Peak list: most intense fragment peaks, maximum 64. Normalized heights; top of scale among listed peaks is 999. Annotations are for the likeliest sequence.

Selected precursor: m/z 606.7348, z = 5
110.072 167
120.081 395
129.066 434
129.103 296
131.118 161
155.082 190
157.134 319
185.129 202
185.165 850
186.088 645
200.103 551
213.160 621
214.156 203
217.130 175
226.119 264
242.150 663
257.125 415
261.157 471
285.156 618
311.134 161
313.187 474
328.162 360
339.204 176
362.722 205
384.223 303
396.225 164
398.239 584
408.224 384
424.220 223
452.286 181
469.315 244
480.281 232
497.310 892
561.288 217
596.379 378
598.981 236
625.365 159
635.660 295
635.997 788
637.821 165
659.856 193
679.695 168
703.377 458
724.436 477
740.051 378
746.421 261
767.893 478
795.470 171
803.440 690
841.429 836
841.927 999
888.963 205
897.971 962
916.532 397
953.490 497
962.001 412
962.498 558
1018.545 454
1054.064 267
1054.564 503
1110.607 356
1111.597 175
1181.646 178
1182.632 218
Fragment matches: y_2 at 261.157, y_3 at 408.224, y_6 at 746.421, y_7 at 803.440, y_8 at 916.532, y_10 at 1110.607, y_11 at 1181.646, y_12++ at 659.856, y_13++ at 703.377, y_14++ at 767.893, y_15++ at 841.429, y_15+++ at 561.288, y_16++ at 897.971, y_16+++ at 598.981, y_17++ at 962.001, y_18++ at 1018.545, y_19++ at 1054.064, b_2 at 213.160, b_4 at 398.239, b_5 at 497.310, b_6 at 596.379, b_8 at 724.436, b_9 at 795.470, y_1-H2O at 129.103, y_16-H2O++ at 888.963, y_17-NH3++ at 953.490, b_5-NH3 at 480.281, b_24-NH3++ at 1182.632, a_2 at 185.165, a_5 at 469.315, internal-AG at 129.066, internal-GP at 155.082, internal-AL-CO at 157.134, internal-AL at 185.129, internal-GQ at 186.088, internal-AQ at 200.103, internal-LQ-CO at 214.156, internal-PQ at 226.119, internal-LQ at 242.150, internal-GAQ at 257.125, internal-VGQ at 285.156, internal-QAL at 313.187, internal-AGAQ at 328.162, internal-PQL at 339.204, internal-VGQV at 384.223, internal-LGPQ at 396.225, imm H at 110.072, imm F at 120.081, y_15++ isotope at 841.927, y_17++ isotope at 962.498, y_19++ isotope at 1054.564
Best hit: LVGQVVAGAQALQLFESHAGHLGPQLFNK
Confidence: secure, 99%
Other candidates: none
Modifications: none | Chemical formula: C138H217N39O38 | Precursor mass error: +4.3 ppm | Cleavages seen: 21 of 28 | Observed mass: 3028.638 Da

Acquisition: The sample derives from Homo sapiens. How were the ions fragmented? By HCD.